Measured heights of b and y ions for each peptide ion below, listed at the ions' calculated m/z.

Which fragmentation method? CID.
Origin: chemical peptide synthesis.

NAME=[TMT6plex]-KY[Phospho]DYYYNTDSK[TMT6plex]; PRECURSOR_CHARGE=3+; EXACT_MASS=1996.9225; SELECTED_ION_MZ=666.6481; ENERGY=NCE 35
m/z	intensité	attribution
301.151	0.01	b2^2+
340.195	0.02	y4^2+
358.265	0.03	b1
358.665	0.03	b3^2+
376.276	0.27	y1
397.216	0.08	y5^2+
440.196	0.02	b4^2+
463.308	0.40	y2
478.748	0.29	y6^2+
521.728	0.21	b5^2+
560.280	0.18	y7^2+
578.335	0.43	y3
601.295	0.06	b2
603.260	1.00	b6^2+
641.811	0.07	y8^2+
660.281	0.15	b7^2+
679.382	0.25	y4
699.325	0.02	y9^2+
710.805	0.53	b8^2+
716.322	0.05	b3
768.318	0.45	b9^2+
793.425	0.25	y5
811.834	0.29	b10^2+
879.385	0.17	b4
956.489	0.08	y6
1042.448	0.45	b5
1205.512	0.16	b6

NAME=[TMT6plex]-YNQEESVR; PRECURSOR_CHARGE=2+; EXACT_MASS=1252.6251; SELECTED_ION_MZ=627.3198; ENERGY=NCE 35
m/z	intensité	attribution
274.187	0.05	y2
310.156	0.03	y5^2+
361.219	0.60	y3
374.185	0.07	y6^2+
393.234	0.24	b1
431.207	0.01	y7^2+
490.262	0.75	y4
507.276	0.22	b2
619.305	0.26	y5
635.335	0.26	b3
747.363	0.17	y6
764.378	0.94	b4
861.406	0.46	y7
893.420	1.00	b5
980.452	0.55	b6
1079.521	0.38	b7

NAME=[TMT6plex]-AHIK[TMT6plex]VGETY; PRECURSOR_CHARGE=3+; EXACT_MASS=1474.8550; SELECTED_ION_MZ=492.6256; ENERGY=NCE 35
m/z	intensité	attribution
182.081	0.07	y1
219.637	0.01	b2^2+
276.179	0.02	b3^2+
283.129	0.17	y2
301.207	0.02	b1
412.171	0.02	y3
438.266	0.18	b2
454.808	1.00	b4^2+
469.193	0.01	y4
504.342	0.46	b5^2+
519.805	0.03	y7^2+
532.853	0.15	b6^2+
551.350	0.03	b3
568.261	0.10	y5
588.335	0.01	y8^2+
597.374	0.55	b7^2+
647.898	0.15	b8^2+
925.519	0.02	y6

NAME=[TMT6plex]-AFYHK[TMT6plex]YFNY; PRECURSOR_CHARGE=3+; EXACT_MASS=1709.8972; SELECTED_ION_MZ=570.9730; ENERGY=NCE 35
m/z	intensité	attribution
296.124	0.07	y2
374.703	0.21	b4^2+
443.193	0.04	y3
448.276	0.07	b2
550.790	0.11	y6^2+
553.332	1.00	b5^2+
606.256	0.07	y4
611.339	0.29	b3
634.863	0.36	b6^2+
708.397	0.39	b7^2+
765.419	0.25	b8^2+
963.514	0.07	y5